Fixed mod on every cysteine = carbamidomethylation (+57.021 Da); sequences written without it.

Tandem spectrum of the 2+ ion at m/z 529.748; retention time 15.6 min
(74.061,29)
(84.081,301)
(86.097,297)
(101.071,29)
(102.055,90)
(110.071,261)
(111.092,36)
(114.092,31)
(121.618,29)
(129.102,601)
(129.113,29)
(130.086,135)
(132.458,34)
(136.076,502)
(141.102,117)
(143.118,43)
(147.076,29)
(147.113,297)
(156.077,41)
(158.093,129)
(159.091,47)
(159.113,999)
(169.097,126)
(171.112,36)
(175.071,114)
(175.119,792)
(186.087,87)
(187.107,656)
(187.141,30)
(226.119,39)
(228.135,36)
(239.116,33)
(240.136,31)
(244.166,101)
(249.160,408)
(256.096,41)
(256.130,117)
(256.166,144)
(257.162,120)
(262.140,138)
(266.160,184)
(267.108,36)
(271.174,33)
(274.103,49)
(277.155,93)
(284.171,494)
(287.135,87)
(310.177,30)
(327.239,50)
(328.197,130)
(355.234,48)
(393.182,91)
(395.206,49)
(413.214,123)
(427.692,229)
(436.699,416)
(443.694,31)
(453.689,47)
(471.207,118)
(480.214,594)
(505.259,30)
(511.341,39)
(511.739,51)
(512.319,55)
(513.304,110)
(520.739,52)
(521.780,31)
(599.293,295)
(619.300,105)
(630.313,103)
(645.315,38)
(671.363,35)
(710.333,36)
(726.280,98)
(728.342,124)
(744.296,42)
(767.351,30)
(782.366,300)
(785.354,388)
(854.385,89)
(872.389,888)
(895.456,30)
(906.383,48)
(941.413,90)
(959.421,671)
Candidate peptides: {"VSSGEWEHK": "99%"}
Modified residues: none; Elemental formula: C46H67N13O16; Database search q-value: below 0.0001; Residues the ladder does not order: none
Annotation:
m/z 147.113: y1
m/z 284.171: y2
m/z 413.214: y3
m/z 599.293: y4
m/z 728.342: y5
m/z 785.354: y6
m/z 393.182: y6++
m/z 872.389: y7
m/z 436.699: y7++
m/z 959.421: y8
m/z 480.214: y8++
m/z 187.107: b2
m/z 129.102: y1-H2O
m/z 130.086: y1-NH3
m/z 266.160: y2-H2O
m/z 395.206: y3-H2O
m/z 767.351: y6-H2O
m/z 854.385: y7-H2O
m/z 427.692: y7-H2O++
m/z 941.413: y8-H2O
m/z 471.207: y8-H2O++
m/z 169.097: b2-H2O
m/z 256.130: b3-H2O
m/z 159.113: a2
m/z 520.739: precursor-H2O++
m/z 147.076: int. SS-CO
m/z 175.071: int. SS
m/z 239.116: int. EH-CO
m/z 267.108: int. EH
m/z 274.103: int. SGE
m/z 84.081: K-NH3 immonium
m/z 102.055: E immonium
m/z 110.071: H immonium
m/z 159.091: W immonium

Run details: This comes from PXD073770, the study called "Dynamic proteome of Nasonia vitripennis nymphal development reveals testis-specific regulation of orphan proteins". Biological source: Nasonia vitripennis. The sample was digested using trypsin. MS instrument: Q Exactive HF.